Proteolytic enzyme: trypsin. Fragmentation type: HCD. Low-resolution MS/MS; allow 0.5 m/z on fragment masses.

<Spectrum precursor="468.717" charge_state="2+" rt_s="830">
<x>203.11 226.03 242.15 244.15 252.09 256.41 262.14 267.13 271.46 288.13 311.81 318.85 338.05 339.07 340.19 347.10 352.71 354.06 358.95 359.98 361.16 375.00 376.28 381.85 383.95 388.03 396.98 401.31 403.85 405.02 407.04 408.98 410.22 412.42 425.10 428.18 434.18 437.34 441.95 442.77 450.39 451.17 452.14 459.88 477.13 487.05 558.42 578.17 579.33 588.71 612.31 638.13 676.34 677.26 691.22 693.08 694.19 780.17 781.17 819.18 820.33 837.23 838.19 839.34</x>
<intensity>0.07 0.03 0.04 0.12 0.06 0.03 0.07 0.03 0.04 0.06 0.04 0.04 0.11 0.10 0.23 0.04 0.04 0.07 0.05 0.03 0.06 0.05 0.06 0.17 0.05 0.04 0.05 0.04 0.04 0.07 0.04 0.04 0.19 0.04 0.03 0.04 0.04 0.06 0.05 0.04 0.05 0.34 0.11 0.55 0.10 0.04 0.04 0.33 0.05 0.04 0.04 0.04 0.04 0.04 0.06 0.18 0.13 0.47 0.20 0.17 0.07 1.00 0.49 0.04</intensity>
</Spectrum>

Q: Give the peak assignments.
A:
ion	m/z
y2 +DK	262.14
y4 +TN	477.13
y5 +T	578.17
y6 +D	693.08
y7 +S	780.17
y8 +G	837.23
b3 +VGS	244.15
y6-H2O^2+	338.05
y7-H2O^2+	381.85
y8-H2O	819.18
y8-H2O^2+	410.22
b3-H2O	226.03
precursor-H2O^2+	459.88
y5 iso1	579.33
y7 iso1	781.17
y8 iso1	838.19

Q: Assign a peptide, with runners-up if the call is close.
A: VGSDTTNDK
Posterior probability: 99%

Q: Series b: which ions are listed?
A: b3.